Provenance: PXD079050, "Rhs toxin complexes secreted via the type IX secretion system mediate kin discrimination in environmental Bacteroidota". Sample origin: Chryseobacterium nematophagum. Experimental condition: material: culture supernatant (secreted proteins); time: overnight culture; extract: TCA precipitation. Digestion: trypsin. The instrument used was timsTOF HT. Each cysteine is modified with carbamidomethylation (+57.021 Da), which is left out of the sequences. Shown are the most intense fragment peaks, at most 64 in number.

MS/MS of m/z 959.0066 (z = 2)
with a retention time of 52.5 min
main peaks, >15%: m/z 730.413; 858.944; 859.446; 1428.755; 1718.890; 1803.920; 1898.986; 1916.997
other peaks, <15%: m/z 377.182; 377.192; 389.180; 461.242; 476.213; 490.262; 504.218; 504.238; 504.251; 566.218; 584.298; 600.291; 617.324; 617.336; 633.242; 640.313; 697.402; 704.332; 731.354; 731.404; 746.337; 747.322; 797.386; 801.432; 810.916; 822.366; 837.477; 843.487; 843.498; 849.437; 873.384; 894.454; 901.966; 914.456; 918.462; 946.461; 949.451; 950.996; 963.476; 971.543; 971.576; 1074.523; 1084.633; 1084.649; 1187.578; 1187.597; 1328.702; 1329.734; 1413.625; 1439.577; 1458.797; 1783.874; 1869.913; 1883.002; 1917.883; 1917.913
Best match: ISPYQDELQILIDNQK (prob. 99%)
Chemical formula: C85H137N21O29; Monoisotopic mass: 1915.9891 Da; Intensity explained: 55%; Protein's organism: Chryseobacterium nematophagum; Measured neutral mass: 1915.999 Da; Order not shown by the fragments: P3-Y4, D13-K16
Labelled peaks:
internal PYQ: 389.180
b4: 461.242
internal SPYQ: 476.213
y4: 504.238
y5-NH3: 600.291
y5: 617.324
b6: 704.332
y6: 730.413
internal PYQDEL: 746.337
y7: 843.498
y14^2: 858.944
y14^2 iso1: 859.446
a8: 918.462
b8: 946.461
y8: 971.543
b9: 1074.523
y9: 1084.633
b10: 1187.597
y11: 1328.702
y15: 1803.920
p: 1916.997